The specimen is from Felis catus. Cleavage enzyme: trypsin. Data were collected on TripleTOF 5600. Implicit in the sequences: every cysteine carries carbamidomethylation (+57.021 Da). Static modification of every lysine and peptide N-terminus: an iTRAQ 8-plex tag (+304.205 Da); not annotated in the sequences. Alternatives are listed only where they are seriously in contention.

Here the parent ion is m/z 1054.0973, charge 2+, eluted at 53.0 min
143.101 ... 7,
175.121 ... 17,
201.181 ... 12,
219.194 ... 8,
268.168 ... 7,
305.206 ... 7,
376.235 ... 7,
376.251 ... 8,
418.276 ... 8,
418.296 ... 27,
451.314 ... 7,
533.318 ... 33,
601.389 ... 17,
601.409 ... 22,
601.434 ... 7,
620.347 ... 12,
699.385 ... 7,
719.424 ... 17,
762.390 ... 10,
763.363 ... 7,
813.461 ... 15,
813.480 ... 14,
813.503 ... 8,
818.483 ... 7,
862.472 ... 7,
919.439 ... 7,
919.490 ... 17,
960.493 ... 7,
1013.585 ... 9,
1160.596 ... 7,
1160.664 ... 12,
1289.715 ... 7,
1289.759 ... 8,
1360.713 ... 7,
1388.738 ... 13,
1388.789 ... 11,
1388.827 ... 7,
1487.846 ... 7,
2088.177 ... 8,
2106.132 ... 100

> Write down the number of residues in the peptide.
The peptide is 16 residues long.

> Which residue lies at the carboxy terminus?
Arginine, R.

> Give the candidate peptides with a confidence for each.
LDSVVEFSIPDSLLIR (0.99)

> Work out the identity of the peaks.
175.121: y1, 601.409: y5, 813.480: y7, 1013.585: y9, 1160.664: y10, 1289.715: y11, 1388.789: y12, 1487.846: y13, 418.296: b1, 533.318: b2, 620.347: b3, 719.424: b4, 818.483: b5